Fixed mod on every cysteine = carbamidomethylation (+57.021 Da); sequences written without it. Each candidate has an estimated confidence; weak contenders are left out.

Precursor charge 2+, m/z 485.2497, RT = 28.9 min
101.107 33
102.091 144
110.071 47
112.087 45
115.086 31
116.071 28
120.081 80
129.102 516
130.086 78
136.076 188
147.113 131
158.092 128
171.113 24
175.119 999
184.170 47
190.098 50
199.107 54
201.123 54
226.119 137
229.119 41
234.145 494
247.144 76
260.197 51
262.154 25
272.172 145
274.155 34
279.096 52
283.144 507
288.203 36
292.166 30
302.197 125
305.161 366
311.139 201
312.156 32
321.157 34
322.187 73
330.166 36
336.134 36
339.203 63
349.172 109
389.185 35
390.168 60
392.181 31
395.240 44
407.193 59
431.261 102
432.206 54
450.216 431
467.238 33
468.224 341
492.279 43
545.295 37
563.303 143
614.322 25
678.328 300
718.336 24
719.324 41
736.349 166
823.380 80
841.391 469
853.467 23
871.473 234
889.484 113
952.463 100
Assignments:
m/z 147.113: y1
m/z 234.145: y2
m/z 349.172: y3
m/z 450.216: y4
m/z 563.303: y5
m/z 678.328: y6
m/z 841.391: y7
m/z 292.166: b2
m/z 407.193: b3
m/z 736.349: b6
m/z 823.380: b7
m/z 129.102: y1-18
m/z 130.086: y1-17
m/z 432.206: y4-18
m/z 545.295: y5-18
m/z 274.155: b2-18
m/z 389.185: b3-18
m/z 390.168: b3-17
m/z 718.336: b6-18
m/z 719.324: b6-17
m/z 101.107: a1
m/z 312.156: int(DIT-18)
m/z 330.166: int(DIT)
m/z 392.181: int(YDI)
m/z 136.076: Y immonium
Candidate: KYDITDSK
Reliability: high, 99%
Other possibilities: none in contention
Theoretical neutral mass: 968.4815 Da
Bond coverage: 7 of 7
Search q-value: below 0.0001
Protein match: Uncharacterized protein (g.25368, A0A1B6EQF5)

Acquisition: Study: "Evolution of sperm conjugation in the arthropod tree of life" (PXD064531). The sample: organism: Cuerna striata; material: spermatostyles (pooled from several males); extract: SDS-PAGE gel slice, in-gel tryptic digest; fraction: gel slice 3. For digestion, trypsin was used. Spectrometer: Orbitrap Fusion Lumos.